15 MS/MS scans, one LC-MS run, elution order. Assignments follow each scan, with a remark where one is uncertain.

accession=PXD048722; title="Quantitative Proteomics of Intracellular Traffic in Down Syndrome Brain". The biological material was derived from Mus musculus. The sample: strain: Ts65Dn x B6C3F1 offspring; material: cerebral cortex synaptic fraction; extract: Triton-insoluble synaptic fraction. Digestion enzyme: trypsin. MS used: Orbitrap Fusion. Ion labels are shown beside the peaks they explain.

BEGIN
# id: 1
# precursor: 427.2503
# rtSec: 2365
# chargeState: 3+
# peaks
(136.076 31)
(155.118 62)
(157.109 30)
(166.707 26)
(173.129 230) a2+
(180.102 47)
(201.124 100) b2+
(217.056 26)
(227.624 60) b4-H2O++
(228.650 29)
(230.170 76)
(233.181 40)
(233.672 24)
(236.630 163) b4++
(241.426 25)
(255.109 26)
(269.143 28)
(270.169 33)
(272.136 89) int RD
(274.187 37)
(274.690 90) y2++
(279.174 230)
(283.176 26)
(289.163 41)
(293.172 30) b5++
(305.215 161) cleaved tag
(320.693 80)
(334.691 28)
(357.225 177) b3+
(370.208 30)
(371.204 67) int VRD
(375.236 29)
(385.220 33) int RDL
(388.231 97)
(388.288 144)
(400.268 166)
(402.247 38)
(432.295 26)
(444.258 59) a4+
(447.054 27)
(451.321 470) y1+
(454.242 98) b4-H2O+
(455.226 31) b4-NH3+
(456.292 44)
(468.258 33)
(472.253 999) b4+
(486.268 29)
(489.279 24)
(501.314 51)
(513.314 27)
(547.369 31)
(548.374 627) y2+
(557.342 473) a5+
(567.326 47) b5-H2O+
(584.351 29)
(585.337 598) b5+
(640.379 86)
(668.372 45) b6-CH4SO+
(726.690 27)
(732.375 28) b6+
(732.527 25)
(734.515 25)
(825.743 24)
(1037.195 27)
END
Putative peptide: TVRDLM(ox)PK(tmtpro)
Chance of being right: 0.99
Competing matches: nothing close
Explained intensity: 70%; From protein: Dynamin-1 (Dnm1, P39053); Organism: Mus musculus; Observed mass: 1278.729 Da

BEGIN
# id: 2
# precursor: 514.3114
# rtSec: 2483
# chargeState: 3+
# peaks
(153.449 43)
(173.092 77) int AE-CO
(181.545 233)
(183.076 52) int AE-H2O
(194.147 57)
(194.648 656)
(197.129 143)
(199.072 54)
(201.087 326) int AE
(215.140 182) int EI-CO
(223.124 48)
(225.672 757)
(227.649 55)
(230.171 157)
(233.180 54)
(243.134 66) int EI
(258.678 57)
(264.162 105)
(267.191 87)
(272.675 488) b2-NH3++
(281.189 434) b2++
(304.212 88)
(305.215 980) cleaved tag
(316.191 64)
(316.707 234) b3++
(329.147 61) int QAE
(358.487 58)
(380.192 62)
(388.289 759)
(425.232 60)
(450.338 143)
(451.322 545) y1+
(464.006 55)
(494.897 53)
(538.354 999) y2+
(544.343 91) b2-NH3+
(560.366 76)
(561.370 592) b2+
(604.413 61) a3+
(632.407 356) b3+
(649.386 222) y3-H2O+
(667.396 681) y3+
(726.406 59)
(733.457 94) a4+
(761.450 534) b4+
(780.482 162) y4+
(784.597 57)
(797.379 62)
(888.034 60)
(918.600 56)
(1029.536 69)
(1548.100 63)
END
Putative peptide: K(tmtpro)QAEIESK(tmtpro)
Chance of being right: 0.90
Competing matches: nothing close
Explained intensity: 62%; From protein: Paralemmin-1 (Palm, Q9Z0P4); Organism: Mus musculus; Observed mass: 1539.912 Da

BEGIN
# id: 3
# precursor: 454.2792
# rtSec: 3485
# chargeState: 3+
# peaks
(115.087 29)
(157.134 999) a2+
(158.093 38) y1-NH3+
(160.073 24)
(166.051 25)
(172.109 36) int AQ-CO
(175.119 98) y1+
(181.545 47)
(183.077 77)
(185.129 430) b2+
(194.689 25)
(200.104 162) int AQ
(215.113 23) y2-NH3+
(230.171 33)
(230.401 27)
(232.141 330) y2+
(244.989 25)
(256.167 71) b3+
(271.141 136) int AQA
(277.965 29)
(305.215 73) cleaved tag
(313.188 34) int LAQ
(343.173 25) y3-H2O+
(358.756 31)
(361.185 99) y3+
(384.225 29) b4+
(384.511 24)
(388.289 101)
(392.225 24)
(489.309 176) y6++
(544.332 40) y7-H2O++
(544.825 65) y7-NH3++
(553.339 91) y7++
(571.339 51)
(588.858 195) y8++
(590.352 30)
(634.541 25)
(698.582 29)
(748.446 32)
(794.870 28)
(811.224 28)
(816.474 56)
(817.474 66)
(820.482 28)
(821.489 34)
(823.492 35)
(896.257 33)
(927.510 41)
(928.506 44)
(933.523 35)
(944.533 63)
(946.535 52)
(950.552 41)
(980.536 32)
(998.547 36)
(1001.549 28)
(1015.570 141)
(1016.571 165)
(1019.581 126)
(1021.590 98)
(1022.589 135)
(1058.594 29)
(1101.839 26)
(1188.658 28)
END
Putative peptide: ALAQALK(tmtpro)EGR
Chance of being right: 0.99
Competing matches: nothing close
Explained intensity: 60%; Observed mass: 1359.816 Da

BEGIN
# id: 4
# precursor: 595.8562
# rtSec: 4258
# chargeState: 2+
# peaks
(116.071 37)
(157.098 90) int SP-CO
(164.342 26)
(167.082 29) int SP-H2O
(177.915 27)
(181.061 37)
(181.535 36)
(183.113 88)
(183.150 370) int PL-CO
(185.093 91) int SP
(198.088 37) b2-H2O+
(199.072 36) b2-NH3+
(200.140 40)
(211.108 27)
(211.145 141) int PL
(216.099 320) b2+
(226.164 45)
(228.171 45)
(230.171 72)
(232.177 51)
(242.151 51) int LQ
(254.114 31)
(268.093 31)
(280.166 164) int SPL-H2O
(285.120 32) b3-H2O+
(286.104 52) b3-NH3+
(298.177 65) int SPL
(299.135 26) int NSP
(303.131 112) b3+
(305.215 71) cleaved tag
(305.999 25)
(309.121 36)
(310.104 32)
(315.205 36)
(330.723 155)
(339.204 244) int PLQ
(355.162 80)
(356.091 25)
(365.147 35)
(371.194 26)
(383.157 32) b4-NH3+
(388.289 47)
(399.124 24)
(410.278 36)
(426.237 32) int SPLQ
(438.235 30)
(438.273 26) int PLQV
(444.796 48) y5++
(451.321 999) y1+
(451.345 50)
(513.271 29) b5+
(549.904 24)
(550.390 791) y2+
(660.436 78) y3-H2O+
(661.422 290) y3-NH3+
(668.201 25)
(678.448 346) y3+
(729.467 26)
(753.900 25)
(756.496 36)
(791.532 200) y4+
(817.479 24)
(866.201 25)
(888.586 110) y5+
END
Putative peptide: TNSPLQVK(tmtpro)
Chance of being right: 0.99
Competing matches: nothing close
Explained intensity: 78%; From protein: Contactin-associated protein-like 2 (Cntnap2, Q9CPW0); Organism: Mus musculus; Observed mass: 1189.698 Da

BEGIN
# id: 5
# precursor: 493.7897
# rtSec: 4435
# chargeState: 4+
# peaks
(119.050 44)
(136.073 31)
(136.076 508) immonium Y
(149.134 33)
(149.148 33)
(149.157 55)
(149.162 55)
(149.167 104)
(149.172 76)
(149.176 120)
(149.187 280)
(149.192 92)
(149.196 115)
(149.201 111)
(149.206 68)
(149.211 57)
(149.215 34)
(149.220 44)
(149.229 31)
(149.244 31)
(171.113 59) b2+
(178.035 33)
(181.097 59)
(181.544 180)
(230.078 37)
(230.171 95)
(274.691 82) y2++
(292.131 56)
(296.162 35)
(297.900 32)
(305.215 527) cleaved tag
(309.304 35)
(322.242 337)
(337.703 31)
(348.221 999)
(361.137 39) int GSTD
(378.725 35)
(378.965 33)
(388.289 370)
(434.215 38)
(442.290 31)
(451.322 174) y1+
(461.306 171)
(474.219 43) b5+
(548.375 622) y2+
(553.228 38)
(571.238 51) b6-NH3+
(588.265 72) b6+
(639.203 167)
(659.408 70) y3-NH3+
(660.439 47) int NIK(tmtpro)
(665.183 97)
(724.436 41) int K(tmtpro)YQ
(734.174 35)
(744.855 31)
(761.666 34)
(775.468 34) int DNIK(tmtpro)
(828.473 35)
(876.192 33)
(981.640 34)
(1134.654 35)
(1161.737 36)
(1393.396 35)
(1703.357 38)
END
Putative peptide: IGSTDNIK(tmtpro)YQPK(tmtpro)
Chance of being right: 0.80
Competing matches: nothing close
Observed mass: 1971.130 Da

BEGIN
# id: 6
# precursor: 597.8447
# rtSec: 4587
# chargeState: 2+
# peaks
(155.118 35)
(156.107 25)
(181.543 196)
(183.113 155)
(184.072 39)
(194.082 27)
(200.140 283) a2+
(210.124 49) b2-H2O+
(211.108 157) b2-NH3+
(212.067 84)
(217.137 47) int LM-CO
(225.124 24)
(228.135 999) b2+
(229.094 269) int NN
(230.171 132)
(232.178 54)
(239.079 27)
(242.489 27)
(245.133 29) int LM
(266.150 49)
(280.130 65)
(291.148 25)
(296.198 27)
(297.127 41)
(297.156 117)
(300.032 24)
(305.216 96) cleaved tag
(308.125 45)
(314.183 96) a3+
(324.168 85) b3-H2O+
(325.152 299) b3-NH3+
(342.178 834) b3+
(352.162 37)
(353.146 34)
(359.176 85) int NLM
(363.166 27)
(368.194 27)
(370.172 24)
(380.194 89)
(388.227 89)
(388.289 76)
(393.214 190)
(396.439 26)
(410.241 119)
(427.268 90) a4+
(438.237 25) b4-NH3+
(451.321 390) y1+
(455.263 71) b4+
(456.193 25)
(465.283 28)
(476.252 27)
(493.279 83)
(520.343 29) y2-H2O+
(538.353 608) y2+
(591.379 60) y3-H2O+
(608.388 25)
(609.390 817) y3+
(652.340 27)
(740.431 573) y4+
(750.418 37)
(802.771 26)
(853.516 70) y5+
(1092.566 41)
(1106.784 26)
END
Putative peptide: LNNLMASK(tmtpro)
Chance of being right: 0.99
Competing matches: nothing close
Explained intensity: 72%; Observed mass: 1193.675 Da

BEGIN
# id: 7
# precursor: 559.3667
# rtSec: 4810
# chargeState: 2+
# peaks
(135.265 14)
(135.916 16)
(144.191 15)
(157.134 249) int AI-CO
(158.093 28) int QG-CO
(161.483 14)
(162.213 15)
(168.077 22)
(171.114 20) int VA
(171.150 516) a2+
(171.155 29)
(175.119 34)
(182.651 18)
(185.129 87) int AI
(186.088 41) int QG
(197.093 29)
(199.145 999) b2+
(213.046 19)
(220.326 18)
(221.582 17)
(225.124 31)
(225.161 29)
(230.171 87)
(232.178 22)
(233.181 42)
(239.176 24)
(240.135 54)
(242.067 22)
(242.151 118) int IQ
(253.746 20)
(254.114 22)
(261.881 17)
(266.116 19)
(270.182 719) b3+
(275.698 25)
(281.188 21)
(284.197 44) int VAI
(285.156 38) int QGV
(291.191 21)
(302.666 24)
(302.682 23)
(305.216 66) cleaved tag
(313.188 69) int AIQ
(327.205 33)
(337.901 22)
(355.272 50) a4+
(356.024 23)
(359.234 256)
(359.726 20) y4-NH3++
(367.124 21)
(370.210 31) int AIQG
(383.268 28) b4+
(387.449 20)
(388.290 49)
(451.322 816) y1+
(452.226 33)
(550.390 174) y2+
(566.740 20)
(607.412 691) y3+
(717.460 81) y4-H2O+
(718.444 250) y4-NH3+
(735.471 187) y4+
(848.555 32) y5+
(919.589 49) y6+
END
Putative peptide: VVAIQGVK(tmtpro)
Chance of being right: 0.99
Competing matches: nothing close
Explained intensity: 81%; Observed mass: 1116.719 Da

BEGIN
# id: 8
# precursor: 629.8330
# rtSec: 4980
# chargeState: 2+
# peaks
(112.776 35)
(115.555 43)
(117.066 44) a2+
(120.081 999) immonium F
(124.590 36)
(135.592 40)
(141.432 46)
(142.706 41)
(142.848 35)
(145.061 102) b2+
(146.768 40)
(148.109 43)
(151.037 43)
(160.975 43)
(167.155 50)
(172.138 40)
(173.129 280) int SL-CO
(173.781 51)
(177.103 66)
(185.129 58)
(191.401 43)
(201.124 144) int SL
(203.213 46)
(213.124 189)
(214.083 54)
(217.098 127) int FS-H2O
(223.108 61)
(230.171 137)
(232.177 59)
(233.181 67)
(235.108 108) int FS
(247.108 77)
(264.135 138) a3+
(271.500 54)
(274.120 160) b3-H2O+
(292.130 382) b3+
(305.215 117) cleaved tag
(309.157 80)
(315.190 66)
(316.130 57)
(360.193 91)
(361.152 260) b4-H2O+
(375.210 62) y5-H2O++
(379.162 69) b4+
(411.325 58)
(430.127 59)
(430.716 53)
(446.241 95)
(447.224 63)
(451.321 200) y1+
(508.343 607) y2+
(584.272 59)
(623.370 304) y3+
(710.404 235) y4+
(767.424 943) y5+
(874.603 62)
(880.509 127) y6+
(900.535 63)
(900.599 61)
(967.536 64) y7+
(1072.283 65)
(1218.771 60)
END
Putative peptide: SGFSLGSDGK(tmtpro)
Chance of being right: 0.99
Competing matches: nothing close
Explained intensity: 69%; From protein: Prolow-density lipoprotein receptor-related protein 1 (Lrp1, Q91ZX7); Organism: Mus musculus; Observed mass: 1257.651 Da

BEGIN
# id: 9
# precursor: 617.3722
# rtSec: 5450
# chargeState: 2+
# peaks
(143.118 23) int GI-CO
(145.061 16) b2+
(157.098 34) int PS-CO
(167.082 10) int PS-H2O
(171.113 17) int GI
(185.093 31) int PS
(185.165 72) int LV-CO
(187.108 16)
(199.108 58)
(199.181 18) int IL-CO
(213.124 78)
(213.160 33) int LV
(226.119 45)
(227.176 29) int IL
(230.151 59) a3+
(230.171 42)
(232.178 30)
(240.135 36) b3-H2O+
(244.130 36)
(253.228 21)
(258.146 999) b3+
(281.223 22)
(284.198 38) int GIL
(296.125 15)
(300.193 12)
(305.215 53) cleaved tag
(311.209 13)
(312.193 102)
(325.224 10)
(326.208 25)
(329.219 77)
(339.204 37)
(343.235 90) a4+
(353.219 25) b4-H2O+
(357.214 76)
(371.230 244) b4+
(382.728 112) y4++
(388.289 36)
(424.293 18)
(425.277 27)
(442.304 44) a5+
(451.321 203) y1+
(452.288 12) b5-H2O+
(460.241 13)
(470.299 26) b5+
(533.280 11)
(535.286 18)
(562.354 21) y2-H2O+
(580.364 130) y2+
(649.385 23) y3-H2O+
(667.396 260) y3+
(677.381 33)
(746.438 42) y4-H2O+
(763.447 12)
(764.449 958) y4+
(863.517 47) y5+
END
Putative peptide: SGILVPSEK(tmtpro)
Chance of being right: 0.99
Competing matches: nothing close
Explained intensity: 81%; From protein: Microtubule-associated protein 2 (Map2, P20357); Organism: Mus musculus; Observed mass: 1232.730 Da

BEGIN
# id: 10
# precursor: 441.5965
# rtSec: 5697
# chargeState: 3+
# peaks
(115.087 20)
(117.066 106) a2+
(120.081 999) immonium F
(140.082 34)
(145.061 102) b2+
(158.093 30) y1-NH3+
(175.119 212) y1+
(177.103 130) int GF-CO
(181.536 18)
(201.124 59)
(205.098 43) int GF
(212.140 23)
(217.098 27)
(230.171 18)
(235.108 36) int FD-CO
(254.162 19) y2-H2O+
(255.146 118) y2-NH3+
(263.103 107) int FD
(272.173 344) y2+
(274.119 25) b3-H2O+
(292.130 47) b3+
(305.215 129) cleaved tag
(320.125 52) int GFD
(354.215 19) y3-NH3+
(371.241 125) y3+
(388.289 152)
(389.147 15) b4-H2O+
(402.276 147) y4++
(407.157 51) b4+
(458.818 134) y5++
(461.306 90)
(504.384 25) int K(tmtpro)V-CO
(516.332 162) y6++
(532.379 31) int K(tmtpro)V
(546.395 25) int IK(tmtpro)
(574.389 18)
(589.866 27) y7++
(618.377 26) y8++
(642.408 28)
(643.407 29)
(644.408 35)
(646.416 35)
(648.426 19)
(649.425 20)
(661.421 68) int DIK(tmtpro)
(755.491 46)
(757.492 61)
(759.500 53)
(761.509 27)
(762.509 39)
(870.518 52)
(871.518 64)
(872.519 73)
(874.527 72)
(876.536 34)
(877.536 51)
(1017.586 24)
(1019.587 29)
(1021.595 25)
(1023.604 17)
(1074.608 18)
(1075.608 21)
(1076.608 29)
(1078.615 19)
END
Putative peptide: SGFDIK(tmtpro)VPR
Chance of being right: 0.99
Competing matches: nothing close
Explained intensity: 71%; From protein: Cytoplasmic FMR1-interacting protein 1 (Cyfip1, Q7TMB8); Organism: Mus musculus; Observed mass: 1321.768 Da

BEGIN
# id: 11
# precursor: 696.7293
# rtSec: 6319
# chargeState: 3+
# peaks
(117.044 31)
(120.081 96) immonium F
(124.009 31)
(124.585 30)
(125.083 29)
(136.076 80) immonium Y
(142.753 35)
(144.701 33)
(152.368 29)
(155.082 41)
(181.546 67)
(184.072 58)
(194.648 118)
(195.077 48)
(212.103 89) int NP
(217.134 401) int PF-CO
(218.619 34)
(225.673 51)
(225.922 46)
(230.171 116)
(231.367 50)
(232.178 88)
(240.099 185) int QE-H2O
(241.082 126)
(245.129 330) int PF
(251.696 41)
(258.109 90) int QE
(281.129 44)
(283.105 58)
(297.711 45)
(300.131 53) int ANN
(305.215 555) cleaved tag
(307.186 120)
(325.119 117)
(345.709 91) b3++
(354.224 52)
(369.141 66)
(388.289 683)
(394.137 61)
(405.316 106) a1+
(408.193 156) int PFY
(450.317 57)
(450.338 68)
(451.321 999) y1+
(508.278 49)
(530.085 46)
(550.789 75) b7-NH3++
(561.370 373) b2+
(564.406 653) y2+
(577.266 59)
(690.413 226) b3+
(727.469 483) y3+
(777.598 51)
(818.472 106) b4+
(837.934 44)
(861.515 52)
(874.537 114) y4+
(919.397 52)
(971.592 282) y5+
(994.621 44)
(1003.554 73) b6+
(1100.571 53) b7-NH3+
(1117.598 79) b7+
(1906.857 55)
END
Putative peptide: K(tmtpro)QEQANNPFYIK(tmtpro)
Chance of being right: 0.98
Competing matches: nothing close
Explained intensity: 66%; From protein: AP-3 complex subunit delta-1 (Ap3d1, O54774); Organism: Mus musculus; Observed mass: 2087.166 Da

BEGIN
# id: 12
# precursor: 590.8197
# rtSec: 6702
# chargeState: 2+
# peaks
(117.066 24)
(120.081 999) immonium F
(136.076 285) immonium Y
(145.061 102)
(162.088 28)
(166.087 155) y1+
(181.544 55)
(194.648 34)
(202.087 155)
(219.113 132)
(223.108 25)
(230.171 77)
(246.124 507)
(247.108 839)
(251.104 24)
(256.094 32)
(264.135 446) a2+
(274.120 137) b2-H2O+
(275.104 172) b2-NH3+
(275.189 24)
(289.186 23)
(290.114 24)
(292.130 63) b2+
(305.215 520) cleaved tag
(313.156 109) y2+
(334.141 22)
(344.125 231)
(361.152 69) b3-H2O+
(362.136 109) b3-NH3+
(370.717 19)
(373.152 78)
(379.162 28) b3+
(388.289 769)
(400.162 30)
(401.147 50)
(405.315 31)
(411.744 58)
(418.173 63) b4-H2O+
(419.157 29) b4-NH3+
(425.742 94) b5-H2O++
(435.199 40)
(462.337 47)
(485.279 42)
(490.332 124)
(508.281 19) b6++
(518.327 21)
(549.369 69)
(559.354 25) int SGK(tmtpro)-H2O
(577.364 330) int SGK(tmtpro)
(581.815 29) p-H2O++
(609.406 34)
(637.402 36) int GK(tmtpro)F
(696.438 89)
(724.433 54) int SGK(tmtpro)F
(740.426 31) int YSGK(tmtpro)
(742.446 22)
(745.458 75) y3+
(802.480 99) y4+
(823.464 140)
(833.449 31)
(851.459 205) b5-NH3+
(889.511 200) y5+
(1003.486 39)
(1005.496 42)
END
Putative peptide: QYSGK(tmtpro)FF
Chance of being right: 0.98
Competing matches: nothing close
Explained intensity: 51%; From protein: Heterogeneous nuclear ribonucleoprotein K (Hnrnpk, P61979); Organism: Mus musculus; Observed mass: 1179.625 Da

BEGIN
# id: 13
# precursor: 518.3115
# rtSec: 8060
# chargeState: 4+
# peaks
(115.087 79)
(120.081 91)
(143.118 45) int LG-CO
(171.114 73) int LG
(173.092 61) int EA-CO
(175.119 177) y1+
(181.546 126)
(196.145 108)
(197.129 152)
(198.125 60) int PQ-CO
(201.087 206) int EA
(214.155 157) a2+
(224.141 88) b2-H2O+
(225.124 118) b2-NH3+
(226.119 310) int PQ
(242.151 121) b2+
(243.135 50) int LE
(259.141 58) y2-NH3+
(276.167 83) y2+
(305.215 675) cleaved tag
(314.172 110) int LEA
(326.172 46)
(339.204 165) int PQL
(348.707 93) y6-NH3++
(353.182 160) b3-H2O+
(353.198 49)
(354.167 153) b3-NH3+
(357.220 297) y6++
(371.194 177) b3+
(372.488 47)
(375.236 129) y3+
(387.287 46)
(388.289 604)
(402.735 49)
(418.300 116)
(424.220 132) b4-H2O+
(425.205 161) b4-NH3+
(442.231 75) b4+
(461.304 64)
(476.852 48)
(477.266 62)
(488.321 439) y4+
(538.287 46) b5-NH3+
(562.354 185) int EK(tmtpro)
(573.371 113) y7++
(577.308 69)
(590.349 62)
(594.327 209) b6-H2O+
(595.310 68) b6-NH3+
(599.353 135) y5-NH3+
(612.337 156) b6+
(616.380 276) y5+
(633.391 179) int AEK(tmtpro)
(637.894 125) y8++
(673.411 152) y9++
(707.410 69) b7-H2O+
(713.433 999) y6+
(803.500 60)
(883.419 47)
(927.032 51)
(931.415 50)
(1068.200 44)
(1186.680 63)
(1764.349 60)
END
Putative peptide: QLEALGLAEK(tmtpro)PQLVTR
Chance of being right: 0.99
Competing matches: nothing close
Explained intensity: 76%; From protein: Synaptojanin-1 (Synj1, Q8CHC4); Organism: Mus musculus; Observed mass: 2069.217 Da

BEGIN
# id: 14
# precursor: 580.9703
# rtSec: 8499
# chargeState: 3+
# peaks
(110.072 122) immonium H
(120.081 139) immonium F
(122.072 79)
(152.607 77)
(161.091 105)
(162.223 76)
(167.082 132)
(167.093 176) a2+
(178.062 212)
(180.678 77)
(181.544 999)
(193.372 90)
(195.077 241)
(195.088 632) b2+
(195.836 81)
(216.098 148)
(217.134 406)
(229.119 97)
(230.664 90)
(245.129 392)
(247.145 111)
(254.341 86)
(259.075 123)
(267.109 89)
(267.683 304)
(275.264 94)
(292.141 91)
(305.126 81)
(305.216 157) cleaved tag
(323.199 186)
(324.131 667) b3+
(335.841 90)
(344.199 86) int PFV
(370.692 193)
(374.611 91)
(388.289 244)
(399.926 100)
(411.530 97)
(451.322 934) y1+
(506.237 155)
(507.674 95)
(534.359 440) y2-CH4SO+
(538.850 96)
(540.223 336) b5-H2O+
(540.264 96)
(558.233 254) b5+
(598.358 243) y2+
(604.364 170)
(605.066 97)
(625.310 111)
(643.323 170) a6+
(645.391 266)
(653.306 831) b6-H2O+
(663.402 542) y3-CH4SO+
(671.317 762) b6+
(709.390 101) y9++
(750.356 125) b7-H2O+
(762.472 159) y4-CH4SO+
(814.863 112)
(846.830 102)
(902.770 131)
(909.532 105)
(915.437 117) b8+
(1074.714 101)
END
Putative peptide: GHEFSIPFVEM(ox)K(tmtpro)
Chance of being right: 0.99
Competing matches: nothing close
Explained intensity: 50%; From protein: Tenascin-R (Tnr, Q8BYI9); Organism: Mus musculus; Observed mass: 1739.889 Da

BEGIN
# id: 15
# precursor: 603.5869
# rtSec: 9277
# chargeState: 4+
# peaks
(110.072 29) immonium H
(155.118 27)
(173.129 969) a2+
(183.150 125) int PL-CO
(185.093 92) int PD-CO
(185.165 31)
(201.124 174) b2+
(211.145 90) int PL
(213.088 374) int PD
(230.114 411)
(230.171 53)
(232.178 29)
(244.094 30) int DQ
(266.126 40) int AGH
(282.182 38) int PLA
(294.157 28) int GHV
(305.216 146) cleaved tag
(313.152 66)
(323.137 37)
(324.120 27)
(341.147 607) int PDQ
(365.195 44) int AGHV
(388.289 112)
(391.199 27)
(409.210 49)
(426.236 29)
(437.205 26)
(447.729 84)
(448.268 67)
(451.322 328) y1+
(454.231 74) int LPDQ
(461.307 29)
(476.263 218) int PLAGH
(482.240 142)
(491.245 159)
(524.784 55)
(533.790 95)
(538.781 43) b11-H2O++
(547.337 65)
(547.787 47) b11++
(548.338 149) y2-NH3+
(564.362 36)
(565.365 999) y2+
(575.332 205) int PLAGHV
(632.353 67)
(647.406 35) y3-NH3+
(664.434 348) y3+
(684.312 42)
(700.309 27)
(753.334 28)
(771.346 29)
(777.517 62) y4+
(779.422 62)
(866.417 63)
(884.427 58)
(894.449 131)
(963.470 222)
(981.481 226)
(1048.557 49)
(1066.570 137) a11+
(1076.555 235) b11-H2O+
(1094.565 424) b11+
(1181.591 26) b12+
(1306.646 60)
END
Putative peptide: TVPLAGHVGFDSLPDQLVNK(tmtpro)
Chance of being right: 0.90
Competing matches: nothing close
Explained intensity: 69%; From protein: Septin-6 (Septin6, Q9R1T4); Organism: Mus musculus; Observed mass: 2410.318 Da